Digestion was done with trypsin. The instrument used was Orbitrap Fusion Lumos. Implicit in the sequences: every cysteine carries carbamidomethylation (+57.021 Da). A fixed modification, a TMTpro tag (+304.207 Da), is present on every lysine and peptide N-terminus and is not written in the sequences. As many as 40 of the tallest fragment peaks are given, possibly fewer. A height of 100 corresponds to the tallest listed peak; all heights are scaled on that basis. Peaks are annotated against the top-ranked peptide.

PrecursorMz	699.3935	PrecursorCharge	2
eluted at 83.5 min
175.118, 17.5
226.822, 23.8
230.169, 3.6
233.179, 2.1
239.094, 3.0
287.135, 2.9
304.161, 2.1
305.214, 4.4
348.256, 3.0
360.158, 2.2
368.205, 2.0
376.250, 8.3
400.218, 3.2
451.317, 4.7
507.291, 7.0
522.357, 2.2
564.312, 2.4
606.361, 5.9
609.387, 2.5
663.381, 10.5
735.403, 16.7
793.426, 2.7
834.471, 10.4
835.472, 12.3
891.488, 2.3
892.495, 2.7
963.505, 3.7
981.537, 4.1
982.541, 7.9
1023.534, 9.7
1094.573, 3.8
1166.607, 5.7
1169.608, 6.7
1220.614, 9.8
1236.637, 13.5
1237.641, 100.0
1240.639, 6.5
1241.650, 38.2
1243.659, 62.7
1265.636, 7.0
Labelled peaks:
y1: 175.118
y2: 304.161
y4: 564.312
y5: 663.381
y7: 891.488
b1: 376.250
b2: 507.291
b3: 606.361
b4: 735.403
b5: 834.471
b6: 981.537
y2-NH3: 287.135
y3-NH3: 400.218
a1: 348.256
int. MVE: 360.158
intact tag: 305.214
Putative peptide: AMVEVFLER (prob. 99%)
Mods: only the fixed ones
Formula: C57[13C]7H105N13[15N]2O17S
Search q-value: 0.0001
Measured neutral mass: 1396.772 Da